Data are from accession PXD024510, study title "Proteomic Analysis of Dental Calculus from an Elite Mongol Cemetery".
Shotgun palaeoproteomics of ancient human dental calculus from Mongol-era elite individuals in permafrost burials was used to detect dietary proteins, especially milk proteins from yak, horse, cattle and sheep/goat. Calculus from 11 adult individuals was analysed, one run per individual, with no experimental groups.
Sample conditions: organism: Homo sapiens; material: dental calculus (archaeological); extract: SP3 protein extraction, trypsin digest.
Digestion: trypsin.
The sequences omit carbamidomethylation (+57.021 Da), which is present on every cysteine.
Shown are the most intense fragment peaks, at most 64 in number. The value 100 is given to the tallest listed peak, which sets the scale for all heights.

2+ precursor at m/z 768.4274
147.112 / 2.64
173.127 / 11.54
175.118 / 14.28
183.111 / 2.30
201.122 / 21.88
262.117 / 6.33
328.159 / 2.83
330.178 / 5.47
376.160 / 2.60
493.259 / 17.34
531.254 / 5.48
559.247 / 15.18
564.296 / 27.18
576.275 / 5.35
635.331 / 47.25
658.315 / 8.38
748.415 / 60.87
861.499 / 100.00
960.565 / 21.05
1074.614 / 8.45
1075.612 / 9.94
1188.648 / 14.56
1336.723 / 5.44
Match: VTFNNVIIAAGSTTK (99%)
PTMs: none
Molecular formula: C68H114N18O22
Monoisotopic mass: 1534.8355 Da
Precursor error: +3.1 ppm
Matched intensity: 94%
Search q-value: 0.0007
What each peak is: 861.50 -> y9, 748.42 -> y8, 635.33 -> y7, 564.30 -> y6, 201.12 -> b2, 960.57 -> y10, 493.26 -> y5, 559.25 -> b5-NH3, 1188.65 -> y12, 173.13 -> a2, 1075.61 -> y11 M+1, 1074.61 -> y11, 658.32 -> b6-NH3, 262.12 -> internal FN, 330.18 -> b3-H2O, 576.28 -> b5, 328.16 -> internal NNV, 147.11 -> y1, 376.16 -> internal FNN, 183.11 -> b2-H2O